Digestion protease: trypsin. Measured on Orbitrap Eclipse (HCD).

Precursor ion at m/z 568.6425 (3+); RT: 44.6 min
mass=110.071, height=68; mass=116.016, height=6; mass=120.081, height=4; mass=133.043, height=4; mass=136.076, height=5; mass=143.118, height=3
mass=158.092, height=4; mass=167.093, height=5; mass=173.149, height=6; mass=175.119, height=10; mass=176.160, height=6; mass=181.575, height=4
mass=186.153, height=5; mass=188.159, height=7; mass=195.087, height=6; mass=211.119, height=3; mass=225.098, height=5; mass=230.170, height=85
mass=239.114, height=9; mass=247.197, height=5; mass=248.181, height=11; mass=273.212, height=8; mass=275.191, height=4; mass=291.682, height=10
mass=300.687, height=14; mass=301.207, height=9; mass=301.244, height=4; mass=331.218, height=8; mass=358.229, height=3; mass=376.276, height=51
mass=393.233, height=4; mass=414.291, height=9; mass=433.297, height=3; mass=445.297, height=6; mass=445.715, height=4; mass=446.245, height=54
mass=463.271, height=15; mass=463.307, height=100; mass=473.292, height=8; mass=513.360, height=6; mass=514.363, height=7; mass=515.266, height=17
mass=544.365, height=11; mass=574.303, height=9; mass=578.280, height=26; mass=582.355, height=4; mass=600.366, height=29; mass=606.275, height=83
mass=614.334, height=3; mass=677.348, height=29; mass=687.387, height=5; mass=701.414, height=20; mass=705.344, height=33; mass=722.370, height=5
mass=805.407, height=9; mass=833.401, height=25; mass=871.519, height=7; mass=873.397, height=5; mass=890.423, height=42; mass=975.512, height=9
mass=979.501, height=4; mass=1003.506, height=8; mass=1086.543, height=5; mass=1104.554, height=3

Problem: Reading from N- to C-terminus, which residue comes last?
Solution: Lysine, written K.

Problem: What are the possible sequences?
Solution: [+229.1629]-TDC[+57.0215]VQGLTHSK[+229.1629] (prob. 0.99)

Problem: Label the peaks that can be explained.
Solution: 110.071: immonium H; 133.043: immonium C(cam); 211.119: int(TH-CO); 225.098: int(HS); 230.170: tag ion; 239.114: int(TH); 291.682: y3-H2O^2+; 300.687: y3^2+; 331.218: b1; 376.276: y1; 445.297: y2-H2O; 446.245: b2; 463.307: y2; 578.280: a3; 582.355: y3-H2O; 600.366: y3; 606.275: b3; 677.348: a4; 701.414: y4; 705.344: b4; 805.407: a5; 833.401: b5; 871.519: y6; 873.397: b6-NH3; 890.423: b6; 975.512: a7; 1003.506: b7; 1086.543: b8-H2O; 1104.554: b8

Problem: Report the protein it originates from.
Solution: Sodium/potassium-transporting ATPase subunit alpha-3 (Atp1a3, Q6PIC6), residues 47 to 57.

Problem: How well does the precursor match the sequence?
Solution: Since the calculated m/z is 568.6432, the error works out to -1.2 ppm.